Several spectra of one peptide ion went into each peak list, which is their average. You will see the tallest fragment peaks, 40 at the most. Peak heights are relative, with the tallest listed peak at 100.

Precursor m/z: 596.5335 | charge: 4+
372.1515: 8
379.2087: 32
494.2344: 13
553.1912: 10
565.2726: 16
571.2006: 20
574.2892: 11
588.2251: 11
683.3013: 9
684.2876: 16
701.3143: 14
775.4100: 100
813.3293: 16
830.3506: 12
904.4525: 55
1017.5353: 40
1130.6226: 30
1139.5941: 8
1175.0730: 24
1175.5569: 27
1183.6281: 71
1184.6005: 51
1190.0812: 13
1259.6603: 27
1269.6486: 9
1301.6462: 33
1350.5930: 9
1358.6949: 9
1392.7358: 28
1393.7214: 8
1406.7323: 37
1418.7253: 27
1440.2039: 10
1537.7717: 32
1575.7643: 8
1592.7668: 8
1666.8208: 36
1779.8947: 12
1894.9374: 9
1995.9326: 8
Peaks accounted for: 775.41 (y(7)), 904.45 (y(8)), 1017.54 (y(9)), 1406.73 (y(12)), 379.21 (y(3)), 1130.62 (y(10)), 1259.66 (y(11)), 571.20 (b(5)-NH3), 813.33 (b(7)-NH3), 684.29 (b(6)-NH3), 565.27 (y(5)), 701.31 (b(6)), 494.23 (y(4)), 830.35 (b(7)), 588.23 (b(5)), 553.19 (int EM[Oxidation]FE), 683.30 (b(6)-H2O), 372.15 (b(3))
Likeliest peptide: QDQTDIEM[Oxidation]FELLEPIADGFR [99%]
Mods: oxidation on M8
Elemental formula: C104H159N25O37S
Theoretical neutral mass: 2382.1049 Da
Source protein: Catalase-peroxidase (katG, P13029)
Organism: Escherichia coli

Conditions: Material from Escherichia coli was analysed. MS/MS fragmentation: HCD.